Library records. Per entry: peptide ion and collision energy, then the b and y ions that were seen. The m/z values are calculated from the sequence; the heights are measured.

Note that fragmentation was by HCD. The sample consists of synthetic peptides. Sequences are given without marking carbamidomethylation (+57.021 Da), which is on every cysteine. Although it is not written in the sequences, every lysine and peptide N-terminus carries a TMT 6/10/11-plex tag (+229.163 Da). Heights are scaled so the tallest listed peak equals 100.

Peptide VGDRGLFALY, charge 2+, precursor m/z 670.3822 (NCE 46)
182.081 [32.2] (y1)
295.165 [19.6] (y2)
329.239 [44.7] (b1)
357.708 [21.4] (b5++)
386.260 [19.6] (b2)
414.250 [21.4] (b6++)
487.785 [44.7] (b7++)
501.287 [100.0] (b3)
513.271 [1.8] (y4)
523.303 [16.1] (b8++)
626.355 [7.1] (y5)
657.388 [3.6] (b4)
714.410 [5.4] (b5)
827.494 [7.1] (b6)
839.477 [25.0] (y7)
974.562 [19.6] (b7)
1011.526 [8.9] (y9)
1045.599 [3.6] (b8)

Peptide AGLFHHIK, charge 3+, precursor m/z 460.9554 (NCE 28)
120.081 [2.0] (imm(F))
301.207 [2.0] (b1)
313.713 [100.0] (y3++)
358.229 [2.0] (b2)
376.276 [57.0] (y1)
378.224 [14.0] (b5++)
382.242 [12.0] (y4++)
446.753 [37.0] (b6++)
455.777 [2.0] (y5++)
471.313 [16.0] (b3)
489.360 [82.0] (y2)
503.295 [10.0] (b7++)
540.829 [2.0] (y7++)
618.381 [49.0] (b4)
626.419 [28.0] (y3)
755.440 [63.0] (b5)

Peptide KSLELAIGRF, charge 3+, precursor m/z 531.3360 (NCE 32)
166.086 [11.0] (y1)
294.218 [14.0] (b1++)
337.734 [13.0] (b2++)
379.209 [4.0] (y3)
394.276 [17.0] (b3++)
458.797 [52.0] (b4++)
492.293 [8.0] (y4)
515.339 [47.0] (b5++)
550.858 [100.0] (b6++)
563.330 [20.0] (y5)
607.400 [29.0] (b7++)
635.910 [31.0] (b8++)
676.414 [31.0] (y6)
805.457 [20.0] (y7)
916.587 [3.0] (b4)
918.541 [8.0] (y8)
1005.573 [13.0] (y9)
1100.708 [2.0] (b6)